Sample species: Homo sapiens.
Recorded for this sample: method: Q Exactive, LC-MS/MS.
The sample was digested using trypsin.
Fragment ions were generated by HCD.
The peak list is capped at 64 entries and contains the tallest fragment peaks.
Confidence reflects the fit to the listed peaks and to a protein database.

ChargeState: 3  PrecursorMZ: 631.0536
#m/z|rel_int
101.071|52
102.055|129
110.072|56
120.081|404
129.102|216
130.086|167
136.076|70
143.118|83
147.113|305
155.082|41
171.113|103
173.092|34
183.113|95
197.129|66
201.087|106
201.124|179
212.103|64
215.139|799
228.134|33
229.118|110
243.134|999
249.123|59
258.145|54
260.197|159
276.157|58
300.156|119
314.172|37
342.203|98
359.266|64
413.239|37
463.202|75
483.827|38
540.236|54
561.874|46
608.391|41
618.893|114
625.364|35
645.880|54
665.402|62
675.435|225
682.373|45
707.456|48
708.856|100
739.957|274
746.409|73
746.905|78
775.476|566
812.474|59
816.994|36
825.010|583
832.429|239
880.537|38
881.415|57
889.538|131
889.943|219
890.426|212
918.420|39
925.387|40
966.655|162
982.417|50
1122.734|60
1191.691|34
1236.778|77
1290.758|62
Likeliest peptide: LEVAELNGVPRLLQVLK, 99%
Elemental formula: C86H151N23O24; Precursor mass error: +4.6 ppm; Intensity explained: 71%; Source protein: Plakophilin-2 (PKP2, Q99959); Location: 431-447; Order taken from the database: G8-V9, P10-Q14
Fragment ions:
  147.113 y1
  260.197 y2
  359.266 y3
  966.655 y8
  483.827 y8++
  1122.734 y10
  561.874 y10++
  1236.778 y11
  618.893 y11++
  675.435 y12++
  739.957 y13++
  775.476 y14++
  825.010 y15++
  889.538 y16++
  243.134 b2
  342.203 b3
  413.239 b4
  129.102 y1-H2O
  130.086 y1-NH3
  215.139 a2
  143.118 int VA-CO
  171.113 int VA
  173.092 int AE-CO
  197.129 int VP
  201.087 int AE
  201.124 int EV-CO
  228.134 int LN
  229.118 int EV
  300.156 int EVA
  314.172 int AEL
  608.391 int PRLLQ
  707.456 int PRLLQV
  101.071 imm. Q
  102.055 imm. E